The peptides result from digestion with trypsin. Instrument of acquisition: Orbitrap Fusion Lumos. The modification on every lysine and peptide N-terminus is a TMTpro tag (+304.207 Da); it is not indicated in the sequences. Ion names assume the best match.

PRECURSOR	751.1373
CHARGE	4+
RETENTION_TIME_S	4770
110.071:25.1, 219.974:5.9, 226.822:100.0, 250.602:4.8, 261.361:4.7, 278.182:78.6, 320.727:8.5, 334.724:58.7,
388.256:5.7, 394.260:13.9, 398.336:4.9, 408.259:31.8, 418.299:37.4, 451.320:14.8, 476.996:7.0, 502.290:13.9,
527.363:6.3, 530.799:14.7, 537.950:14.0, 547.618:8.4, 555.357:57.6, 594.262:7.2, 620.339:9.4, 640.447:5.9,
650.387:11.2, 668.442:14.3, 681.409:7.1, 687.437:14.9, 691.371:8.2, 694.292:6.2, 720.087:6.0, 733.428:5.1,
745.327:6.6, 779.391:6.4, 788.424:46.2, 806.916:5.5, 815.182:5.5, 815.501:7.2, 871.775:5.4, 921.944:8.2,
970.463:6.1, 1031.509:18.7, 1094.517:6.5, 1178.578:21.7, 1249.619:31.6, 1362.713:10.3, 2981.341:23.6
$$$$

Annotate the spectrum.
- 278.182: b2++
- 334.724: b3++
- 555.357: b2
- 788.424: y8
- 418.299: b1
- 408.259: b4++
- 1249.619: y12
- 110.071: imm H
- 1178.578: y11
- 1031.509: y10
- 530.799: b7++
- 668.442: b3
- 502.290: b6++
- 1362.713: y13
- 620.339: y6
- 691.371: y7
- 921.944: y18++
- 815.501: b4
- 527.363: a2
- 640.447: a3

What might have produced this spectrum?
IHLFMGGVGNDGHIAFNEPASSLASR
Estimated probability: 0.99

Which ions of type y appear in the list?
y6, y7, y8, y10, y11, y12, y13 and y18.

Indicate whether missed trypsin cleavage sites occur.
Zero missed sites.